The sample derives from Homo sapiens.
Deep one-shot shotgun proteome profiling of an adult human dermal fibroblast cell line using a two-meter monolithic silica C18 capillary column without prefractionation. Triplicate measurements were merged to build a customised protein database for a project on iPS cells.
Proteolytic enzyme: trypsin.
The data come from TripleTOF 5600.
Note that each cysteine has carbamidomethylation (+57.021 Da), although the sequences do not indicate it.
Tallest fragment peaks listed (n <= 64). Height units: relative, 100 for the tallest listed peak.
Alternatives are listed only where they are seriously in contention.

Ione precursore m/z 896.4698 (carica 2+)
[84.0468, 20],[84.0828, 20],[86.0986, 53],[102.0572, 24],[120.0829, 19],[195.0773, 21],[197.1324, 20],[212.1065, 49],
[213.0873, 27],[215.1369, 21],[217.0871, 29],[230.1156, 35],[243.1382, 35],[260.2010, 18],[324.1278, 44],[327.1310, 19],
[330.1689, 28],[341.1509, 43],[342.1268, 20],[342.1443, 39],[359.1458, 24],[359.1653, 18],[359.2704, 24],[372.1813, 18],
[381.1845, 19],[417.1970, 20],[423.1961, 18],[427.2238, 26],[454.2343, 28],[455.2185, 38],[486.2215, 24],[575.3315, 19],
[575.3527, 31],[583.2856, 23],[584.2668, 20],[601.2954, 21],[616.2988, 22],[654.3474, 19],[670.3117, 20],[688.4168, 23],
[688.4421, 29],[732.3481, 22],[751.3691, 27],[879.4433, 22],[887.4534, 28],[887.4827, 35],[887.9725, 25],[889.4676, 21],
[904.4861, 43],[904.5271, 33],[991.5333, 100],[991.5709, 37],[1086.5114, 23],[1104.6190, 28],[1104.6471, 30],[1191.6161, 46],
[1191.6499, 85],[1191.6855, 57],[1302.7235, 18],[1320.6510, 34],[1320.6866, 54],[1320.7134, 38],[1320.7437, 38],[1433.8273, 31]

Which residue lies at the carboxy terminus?
K (lysine).

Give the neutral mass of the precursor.
Neutral mass = 2 × (m/z − 1.00728) = 1790.925 Da.

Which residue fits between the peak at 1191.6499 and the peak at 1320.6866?
The peaks are 129.0367 apart, matching glutamate (E) with residue mass 129.0426.

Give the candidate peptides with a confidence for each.
QTELESLSSELSEVLK - very high

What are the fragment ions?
[(86.0986, "imm L/I"), (212.1065, "b2-H2O"), (213.0873, "b2-NH3"), (230.1156, "b2"), (260.2010, "y2"), (330.1689, "internal LES"), (341.1509, "b3-H2O"), (342.1268, "b3-NH3"), (359.2704, "y3"), (417.1970, "internal ESLS"), (454.2343, "b4-H2O"), (455.2185, "b4-NH3"), (575.3315, "y5"), (584.2668, "b5-NH3"), (670.3117, "b6-H2O"), (688.4168, "y6"), (887.4534, "precursor-H2O++"), (887.4827, "y8-NH3"), (904.4861, "y8"), (991.5333, "y9"), (1086.5114, "b10-H2O"), (1104.6190, "y10"), (1191.6499, "y11"), (1320.6866, "y12")]

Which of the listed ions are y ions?
y2, y3, y5, y6, y8, y9, y10, y11 and y12.

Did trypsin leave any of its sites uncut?
Zero missed sites.